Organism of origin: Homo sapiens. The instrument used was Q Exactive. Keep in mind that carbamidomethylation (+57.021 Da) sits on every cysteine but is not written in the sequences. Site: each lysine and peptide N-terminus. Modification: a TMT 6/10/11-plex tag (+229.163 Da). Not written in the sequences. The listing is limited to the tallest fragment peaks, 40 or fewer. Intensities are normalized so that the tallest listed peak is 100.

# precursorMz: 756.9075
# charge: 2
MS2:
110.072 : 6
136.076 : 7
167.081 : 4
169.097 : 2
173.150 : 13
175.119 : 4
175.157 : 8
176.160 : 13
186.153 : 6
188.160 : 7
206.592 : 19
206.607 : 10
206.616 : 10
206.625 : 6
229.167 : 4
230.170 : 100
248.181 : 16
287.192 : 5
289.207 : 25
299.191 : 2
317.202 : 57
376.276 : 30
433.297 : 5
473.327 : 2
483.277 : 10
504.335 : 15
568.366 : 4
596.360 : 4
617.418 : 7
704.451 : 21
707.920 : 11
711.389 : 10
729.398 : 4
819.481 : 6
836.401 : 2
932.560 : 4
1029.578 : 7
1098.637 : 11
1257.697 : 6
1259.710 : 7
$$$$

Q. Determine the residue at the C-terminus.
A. Lysine [K].

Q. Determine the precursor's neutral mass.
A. The expression (m/z − 1.00728) × 2 evaluates to 1511.800 Da.

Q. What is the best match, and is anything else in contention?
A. SPS(ph)IDSIQK
P(correct): 0.95
Lower-ranked matches: none close

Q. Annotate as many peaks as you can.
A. whole tag = 230.170; b1 = 317.202; y1 = 376.276; a1 = 289.207; y4 = 704.451; y2 = 504.335; precursor-H3PO4++ = 707.920; y8-H3PO4 = 1098.637; b3-H3PO4 = 483.277; b5-H3PO4 = 711.389; y3 = 617.418; y5 = 819.481; b4-H3PO4 = 596.360; y6 = 932.560

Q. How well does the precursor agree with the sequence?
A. A theoretical m/z of 756.9074 puts the error at +0.1 ppm.

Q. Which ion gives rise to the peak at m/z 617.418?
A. For m/z 617.418, the assignment is y3: the last 3 residues (IQK), charge 1+.

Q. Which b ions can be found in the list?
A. b1.